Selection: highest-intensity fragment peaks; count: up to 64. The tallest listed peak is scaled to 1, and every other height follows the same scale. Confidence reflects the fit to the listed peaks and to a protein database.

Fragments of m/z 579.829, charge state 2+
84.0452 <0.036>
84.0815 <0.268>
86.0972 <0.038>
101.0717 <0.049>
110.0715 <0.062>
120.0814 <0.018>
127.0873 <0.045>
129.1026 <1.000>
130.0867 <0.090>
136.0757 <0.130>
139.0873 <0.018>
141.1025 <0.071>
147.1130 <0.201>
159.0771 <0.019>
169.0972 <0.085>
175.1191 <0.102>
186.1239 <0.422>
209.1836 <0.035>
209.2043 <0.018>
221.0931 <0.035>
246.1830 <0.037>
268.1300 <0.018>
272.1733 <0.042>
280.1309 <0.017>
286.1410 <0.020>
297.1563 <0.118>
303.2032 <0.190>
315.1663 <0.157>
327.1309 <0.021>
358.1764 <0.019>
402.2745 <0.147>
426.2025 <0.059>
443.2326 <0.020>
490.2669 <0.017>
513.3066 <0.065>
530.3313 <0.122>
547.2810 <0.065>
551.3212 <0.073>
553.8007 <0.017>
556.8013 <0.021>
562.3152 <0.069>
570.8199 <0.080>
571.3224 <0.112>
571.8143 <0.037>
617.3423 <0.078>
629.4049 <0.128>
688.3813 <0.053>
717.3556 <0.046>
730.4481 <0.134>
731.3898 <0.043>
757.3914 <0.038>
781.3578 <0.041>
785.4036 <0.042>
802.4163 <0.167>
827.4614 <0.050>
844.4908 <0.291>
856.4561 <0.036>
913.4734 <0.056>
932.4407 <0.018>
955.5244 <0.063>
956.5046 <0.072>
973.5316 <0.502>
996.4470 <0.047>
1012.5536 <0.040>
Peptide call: GKENTVQVGVK, 0.99
Formula: C49H87N15O17
Theoretical neutral mass: 1157.6404 Da
Explained intensity: 75%
Precursor neutral mass: 1157.643 Da
Order not fixed by the main ion series: none
Assignments: {"Imm-E-18": 84.0452, "Imm-K-17": 84.0815, "Imm-Q": 101.0717, "y1-18": 129.1026, "y1-17": 130.0867, "y1": 147.1130, "b2-17": 169.0972, "b2": 186.1239, "y2": 246.1830, "b3-18": 297.1563, "y3": 303.2032, "b3": 315.1663, "y4": 402.2745, "y5-17": 513.3066, "y5": 530.3313, "y10(2+)": 551.3212, "precursor-18(2+)": 570.8199, "precursor-17(2+)": 571.3224, "y6": 629.4049, "y7": 730.4481, "b7": 757.3914, "y8-17": 827.4614, "y8": 844.4908, "b8": 856.4561, "b9": 913.4734, "y9-18": 955.5244, "y9-17": 956.5046, "y9": 973.5316, "b10": 1012.5536}

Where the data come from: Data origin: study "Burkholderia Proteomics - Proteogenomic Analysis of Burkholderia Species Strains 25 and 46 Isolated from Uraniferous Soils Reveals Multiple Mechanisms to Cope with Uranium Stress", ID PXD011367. The sample was sourced from Burkholderia sp. H5.7(2011). Protein digestion was performed with trypsin. The spectra were recorded on Q Exactive.